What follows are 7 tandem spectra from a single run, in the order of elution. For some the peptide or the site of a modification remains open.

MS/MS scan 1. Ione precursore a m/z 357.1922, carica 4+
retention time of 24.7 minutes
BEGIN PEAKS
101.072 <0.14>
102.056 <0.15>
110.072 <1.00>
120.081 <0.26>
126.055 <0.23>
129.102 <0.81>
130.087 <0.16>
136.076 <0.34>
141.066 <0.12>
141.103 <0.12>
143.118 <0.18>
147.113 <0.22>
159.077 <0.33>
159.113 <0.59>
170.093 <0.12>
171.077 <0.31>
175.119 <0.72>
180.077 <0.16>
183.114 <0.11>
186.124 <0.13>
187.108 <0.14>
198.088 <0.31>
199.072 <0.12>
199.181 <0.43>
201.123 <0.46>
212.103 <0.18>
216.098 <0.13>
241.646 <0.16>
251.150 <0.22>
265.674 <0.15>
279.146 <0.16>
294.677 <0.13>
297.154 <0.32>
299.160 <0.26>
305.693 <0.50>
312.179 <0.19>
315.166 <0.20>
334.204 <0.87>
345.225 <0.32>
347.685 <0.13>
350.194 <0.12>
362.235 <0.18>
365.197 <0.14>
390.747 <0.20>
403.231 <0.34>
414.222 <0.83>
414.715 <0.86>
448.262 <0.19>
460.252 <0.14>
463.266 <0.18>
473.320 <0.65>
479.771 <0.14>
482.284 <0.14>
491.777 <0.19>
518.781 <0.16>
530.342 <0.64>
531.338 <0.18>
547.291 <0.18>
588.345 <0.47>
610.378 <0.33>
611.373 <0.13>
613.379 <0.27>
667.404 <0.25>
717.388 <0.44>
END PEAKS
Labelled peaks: -
Match: no confident match

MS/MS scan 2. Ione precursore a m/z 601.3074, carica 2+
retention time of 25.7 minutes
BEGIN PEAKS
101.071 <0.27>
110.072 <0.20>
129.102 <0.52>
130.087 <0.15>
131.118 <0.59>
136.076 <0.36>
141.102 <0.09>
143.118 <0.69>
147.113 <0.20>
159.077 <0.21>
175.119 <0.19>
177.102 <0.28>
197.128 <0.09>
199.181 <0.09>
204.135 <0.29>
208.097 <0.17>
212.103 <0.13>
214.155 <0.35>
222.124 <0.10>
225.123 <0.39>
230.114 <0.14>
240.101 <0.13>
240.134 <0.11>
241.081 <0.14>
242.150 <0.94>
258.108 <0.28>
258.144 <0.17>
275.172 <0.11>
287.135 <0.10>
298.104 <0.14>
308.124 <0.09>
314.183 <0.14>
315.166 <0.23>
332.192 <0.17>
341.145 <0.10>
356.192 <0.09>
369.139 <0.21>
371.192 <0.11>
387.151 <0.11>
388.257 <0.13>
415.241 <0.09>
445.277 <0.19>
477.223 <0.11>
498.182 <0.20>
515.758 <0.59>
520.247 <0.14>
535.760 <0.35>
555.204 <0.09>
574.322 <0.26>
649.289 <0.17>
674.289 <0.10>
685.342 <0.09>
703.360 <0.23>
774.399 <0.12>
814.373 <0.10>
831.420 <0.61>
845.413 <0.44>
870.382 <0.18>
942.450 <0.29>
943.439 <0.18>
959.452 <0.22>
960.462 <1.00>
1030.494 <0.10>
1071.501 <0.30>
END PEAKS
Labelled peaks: [(147.113, "y1"), (275.172, "y2"), (388.257, "y3"), (574.322, "y4"), (703.360, "y5"), (774.399, "y6"), (831.420, "y7"), (960.462, "y8"), (242.150, "b2"), (371.192, "b3"), (129.102, "y1-18"), (130.087, "y1-17"), (258.144, "y2-17"), (942.450, "y8-18"), (943.439, "y8-17"), (1071.501, "y9-17"), (535.760, "y9-18^2+"), (225.123, "b2-17"), (214.155, "a2"), (230.114, "internal QE-28"), (258.108, "internal QE"), (369.139, "internal AEE(+57.02)-18"), (387.151, "internal AEE(+57.02)"), (101.071, "imm. Q")]
Match: IQEGAEE(+57.02)LQK
Estimated confidence: toss-up
Close rivals: n/a

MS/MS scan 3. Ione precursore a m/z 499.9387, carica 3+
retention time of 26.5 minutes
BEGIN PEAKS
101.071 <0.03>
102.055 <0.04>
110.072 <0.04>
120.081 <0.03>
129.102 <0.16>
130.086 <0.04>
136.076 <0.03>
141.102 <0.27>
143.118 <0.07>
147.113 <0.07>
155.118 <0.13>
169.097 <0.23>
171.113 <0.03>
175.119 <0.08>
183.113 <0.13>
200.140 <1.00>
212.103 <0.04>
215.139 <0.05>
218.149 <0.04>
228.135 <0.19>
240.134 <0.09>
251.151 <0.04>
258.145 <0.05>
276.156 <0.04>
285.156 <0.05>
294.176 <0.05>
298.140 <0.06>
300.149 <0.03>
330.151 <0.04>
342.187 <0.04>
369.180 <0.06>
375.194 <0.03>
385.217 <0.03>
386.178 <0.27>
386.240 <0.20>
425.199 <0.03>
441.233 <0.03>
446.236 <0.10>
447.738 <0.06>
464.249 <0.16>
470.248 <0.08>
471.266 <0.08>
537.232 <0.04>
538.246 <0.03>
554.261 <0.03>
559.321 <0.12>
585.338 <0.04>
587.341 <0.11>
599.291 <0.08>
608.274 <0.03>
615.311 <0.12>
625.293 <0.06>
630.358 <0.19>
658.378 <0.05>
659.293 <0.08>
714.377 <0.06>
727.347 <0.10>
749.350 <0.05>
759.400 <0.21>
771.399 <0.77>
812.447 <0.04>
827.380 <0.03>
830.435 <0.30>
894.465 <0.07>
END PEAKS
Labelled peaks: [(147.113, "y1"), (276.156, "y2"), (587.341, "y5"), (294.176, "y5^2+"), (658.378, "y6"), (342.187, "b2"), (470.248, "b3"), (599.291, "b4"), (300.149, "b4^2+"), (727.347, "b5"), (129.102, "y1-18"), (130.086, "y1-17"), (258.145, "y2-18"), (101.071, "imm. Q"), (102.055, "imm. E")]
Match: (+57.02)-RQQEQLAPTLEK
Estimated confidence: long shot
Close rivals: n/a

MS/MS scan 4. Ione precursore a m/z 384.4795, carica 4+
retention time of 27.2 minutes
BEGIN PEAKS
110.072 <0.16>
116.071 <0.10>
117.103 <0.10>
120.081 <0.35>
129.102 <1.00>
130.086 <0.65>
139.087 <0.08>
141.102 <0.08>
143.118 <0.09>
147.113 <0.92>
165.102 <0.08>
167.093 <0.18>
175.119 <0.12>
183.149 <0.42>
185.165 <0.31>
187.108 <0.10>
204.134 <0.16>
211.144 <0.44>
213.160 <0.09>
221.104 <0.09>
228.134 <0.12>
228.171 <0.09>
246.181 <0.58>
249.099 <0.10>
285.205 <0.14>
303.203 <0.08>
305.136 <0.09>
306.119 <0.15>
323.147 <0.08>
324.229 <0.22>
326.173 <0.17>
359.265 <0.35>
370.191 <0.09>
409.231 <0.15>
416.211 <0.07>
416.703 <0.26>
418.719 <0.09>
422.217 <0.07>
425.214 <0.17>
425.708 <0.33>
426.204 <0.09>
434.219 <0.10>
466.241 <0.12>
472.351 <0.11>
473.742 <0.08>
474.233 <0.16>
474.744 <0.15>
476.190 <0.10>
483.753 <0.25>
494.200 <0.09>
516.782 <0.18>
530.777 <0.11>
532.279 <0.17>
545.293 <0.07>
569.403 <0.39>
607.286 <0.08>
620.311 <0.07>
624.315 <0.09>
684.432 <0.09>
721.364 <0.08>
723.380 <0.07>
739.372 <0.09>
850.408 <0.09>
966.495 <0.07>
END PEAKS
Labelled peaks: [(147.113, "y1"), (246.181, "y2"), (359.265, "y3"), (472.351, "y4"), (569.403, "y5"), (285.205, "y5^2+"), (684.432, "y6"), (228.134, "b2"), (422.217, "b3"), (723.380, "b6"), (966.495, "b8"), (483.753, "b8^2+"), (532.279, "b9^2+"), (129.102, "y1-18"), (130.086, "y1-17"), (228.171, "y2-18"), (474.744, "b8-18^2+"), (324.229, "internal PLI"), (326.173, "internal DPL"), (110.072, "imm. H")]
Match: VQH(+57.02)STLKDPLIVK
Estimated confidence: toss-up
Close rivals: (+57.02)-VQHSTLKDPLIVK (long shot)
The doubt is over which residue is modified.

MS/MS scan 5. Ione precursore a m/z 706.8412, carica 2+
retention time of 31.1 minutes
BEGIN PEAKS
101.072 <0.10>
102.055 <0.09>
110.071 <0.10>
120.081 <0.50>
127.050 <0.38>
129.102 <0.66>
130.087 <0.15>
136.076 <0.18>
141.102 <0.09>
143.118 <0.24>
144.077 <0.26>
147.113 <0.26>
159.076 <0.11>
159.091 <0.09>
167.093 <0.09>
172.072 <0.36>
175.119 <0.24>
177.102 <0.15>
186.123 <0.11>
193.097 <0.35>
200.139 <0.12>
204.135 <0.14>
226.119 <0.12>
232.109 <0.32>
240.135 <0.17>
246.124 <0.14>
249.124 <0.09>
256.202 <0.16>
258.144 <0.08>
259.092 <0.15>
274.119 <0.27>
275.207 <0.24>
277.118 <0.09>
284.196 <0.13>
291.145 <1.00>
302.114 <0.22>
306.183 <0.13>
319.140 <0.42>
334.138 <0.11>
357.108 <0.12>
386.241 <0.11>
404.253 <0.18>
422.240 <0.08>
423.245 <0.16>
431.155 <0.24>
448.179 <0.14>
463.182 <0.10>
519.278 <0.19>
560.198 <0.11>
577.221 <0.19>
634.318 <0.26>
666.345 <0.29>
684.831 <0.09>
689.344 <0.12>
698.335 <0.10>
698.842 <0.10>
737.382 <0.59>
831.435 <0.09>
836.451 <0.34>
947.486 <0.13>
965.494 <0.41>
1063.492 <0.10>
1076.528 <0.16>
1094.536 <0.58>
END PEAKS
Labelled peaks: [(147.113, "y1"), (275.207, "y2"), (404.253, "y3"), (519.278, "y4"), (666.345, "y5"), (737.382, "y6"), (836.451, "y7"), (965.494, "y8"), (1094.536, "y9"), (172.072, "b1"), (319.140, "b2"), (448.179, "b3"), (577.221, "b4"), (129.102, "y1-18"), (130.087, "y1-17"), (386.241, "y3-18"), (947.486, "y8-18"), (1076.528, "y9-18"), (302.114, "b2-17"), (431.155, "b3-17"), (560.198, "b4-17"), (144.077, "a1"), (291.145, "a2"), (240.135, "internal EK-18"), (249.124, "internal FE-28"), (258.144, "internal EK"), (259.092, "internal EE"), (277.118, "internal FE"), (334.138, "internal AFD"), (463.182, "internal AFDE"), (102.055, "imm. E"), (120.081, "imm. F")]
Match: (+57.02)-NFEEVAFDEKK
Estimated confidence: likely
Close rivals: n/a

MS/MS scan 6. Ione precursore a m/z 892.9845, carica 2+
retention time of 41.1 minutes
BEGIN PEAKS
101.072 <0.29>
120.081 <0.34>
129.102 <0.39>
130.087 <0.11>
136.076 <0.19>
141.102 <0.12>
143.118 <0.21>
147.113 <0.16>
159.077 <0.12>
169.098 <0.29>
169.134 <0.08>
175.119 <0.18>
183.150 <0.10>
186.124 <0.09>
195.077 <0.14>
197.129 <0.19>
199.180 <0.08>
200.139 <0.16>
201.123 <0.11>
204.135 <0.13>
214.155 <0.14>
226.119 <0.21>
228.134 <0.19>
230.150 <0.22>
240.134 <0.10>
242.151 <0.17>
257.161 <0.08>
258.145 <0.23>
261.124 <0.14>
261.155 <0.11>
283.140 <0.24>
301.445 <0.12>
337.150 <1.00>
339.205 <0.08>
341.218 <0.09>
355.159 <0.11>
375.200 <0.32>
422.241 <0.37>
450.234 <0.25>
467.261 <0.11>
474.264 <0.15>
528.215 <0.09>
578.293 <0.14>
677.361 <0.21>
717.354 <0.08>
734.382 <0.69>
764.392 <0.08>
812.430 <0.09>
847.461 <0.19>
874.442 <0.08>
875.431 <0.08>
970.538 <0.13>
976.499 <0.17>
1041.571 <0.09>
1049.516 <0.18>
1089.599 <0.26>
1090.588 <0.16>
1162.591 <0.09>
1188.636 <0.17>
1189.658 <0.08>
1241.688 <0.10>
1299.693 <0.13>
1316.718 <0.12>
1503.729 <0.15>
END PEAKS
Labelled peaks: [(147.113, "y1"), (261.155, "y2"), (375.200, "y3"), (474.264, "y4"), (734.382, "y6"), (847.461, "y7"), (976.499, "y8"), (1089.599, "y9"), (1316.718, "y11"), (355.159, "b3"), (129.102, "y1-18"), (130.087, "y1-17"), (717.354, "y6-17"), (1299.693, "y11-17"), (337.150, "b3-18"), (450.234, "b4-18"), (578.293, "b5-18"), (677.361, "b6-18"), (339.205, "internal PQI"), (341.218, "internal IQV"), (467.261, "internal PQIQ"), (101.072, "imm. Q"), (136.076, "imm. Y")]
Match: EPQIQVLELPYVNNK with an M+1 precursor
Estimated confidence: near certain
Close rivals: n/a

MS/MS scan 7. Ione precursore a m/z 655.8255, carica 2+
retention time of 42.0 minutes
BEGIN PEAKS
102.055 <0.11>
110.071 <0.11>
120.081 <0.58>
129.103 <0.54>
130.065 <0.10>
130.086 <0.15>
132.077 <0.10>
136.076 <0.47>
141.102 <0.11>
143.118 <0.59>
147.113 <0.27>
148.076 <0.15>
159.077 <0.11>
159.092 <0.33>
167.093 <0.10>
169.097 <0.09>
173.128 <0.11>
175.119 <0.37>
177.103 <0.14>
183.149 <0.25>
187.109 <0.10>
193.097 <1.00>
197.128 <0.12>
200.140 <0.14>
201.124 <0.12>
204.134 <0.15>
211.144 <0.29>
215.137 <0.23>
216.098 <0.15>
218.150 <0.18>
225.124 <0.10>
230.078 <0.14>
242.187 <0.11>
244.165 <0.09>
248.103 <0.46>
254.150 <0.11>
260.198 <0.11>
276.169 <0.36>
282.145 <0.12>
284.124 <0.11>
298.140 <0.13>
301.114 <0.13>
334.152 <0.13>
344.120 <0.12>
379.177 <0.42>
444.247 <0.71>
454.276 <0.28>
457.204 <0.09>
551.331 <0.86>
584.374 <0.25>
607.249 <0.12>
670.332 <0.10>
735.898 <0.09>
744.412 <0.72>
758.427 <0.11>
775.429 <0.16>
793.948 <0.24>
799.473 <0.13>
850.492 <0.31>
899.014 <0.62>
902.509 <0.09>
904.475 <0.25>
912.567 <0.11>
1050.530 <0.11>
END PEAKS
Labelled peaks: [(147.113, "y1"), (218.150, "y2"), (444.247, "y4"), (775.429, "y7"), (904.475, "y8"), (607.249, "b4"), (129.103, "y1-18"), (130.086, "y1-17"), (200.140, "y2-18"), (201.124, "y2-17"), (193.097, "a1"), (379.177, "a2"), (298.140, "internal PEA"), (102.055, "imm. E"), (120.081, "imm. F"), (136.076, "imm. Y"), (159.092, "imm. W")]
Match: (+57.02)-YWEAFLPEAK
Estimated confidence: likely
Close rivals: n/a

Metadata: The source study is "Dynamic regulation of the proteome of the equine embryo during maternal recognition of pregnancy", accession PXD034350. Organism of origin: Equus caballus. Embryo samples concentrated on 10K Amicon filters, short SDS-PAGE, in-gel reduction, alkylation, LysC and trypsin digestion; nano-LC on a 50 cm C18 EasySpray column coupled to a Q Exactive HF-X, data-dependent acquisition, MaxQuant analysis. Sample details: material: embryo (conceptus). The peptides come from proteins digested with trypsin. Note that fragmentation was by HCD.